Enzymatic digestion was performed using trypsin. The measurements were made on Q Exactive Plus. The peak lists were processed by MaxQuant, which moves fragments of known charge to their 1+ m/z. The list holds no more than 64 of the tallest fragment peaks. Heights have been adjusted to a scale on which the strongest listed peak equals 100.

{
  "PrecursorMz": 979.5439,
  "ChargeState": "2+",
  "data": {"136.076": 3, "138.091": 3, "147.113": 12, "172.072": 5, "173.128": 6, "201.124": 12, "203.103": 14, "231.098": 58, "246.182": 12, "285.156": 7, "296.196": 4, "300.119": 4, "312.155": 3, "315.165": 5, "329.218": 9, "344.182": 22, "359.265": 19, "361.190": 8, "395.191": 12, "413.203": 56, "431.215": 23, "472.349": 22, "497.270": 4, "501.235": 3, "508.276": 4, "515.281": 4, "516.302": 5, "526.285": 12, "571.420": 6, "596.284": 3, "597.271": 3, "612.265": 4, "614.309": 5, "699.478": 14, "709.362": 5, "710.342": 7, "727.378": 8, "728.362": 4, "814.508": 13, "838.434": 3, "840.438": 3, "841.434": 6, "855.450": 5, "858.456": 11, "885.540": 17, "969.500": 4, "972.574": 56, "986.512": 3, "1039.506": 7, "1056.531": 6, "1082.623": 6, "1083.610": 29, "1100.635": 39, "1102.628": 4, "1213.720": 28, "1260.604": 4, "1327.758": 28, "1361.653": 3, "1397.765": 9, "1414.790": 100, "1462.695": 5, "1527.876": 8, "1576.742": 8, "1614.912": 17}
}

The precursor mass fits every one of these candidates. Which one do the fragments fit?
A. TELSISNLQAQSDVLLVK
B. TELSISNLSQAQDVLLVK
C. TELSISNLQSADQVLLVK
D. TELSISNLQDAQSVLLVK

C

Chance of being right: 0.99
Assigned peaks: {"1414.79": "y13", "231.10": "b2", "413.20": "b4-H2O", "972.57": "y9", "1100.64": "y10", "1083.61": "y10-NH3", "1327.76": "y12", "1213.72": "y11", "431.22": "b4", "472.35": "y4", "344.18": "b3", "359.27": "y3", "1614.91": "y15", "885.54": "y8", "203.10": "a2", "699.48": "y6", "814.51": "y7", "246.18": "y2", "201.12": "internal LS", "147.11": "y1", "526.29": "b5-H2O", "858.46": "b8", "1397.77": "y13-NH3", "1527.88": "y14", "571.42": "y5", "1082.62": "y10-H2O", "173.13": "internal LS-CO", "1056.53": "b10-NH3", "841.43": "b8-NH3", "315.17": "internal ISN", "969.50": "b9-NH3", "986.51": "b9"}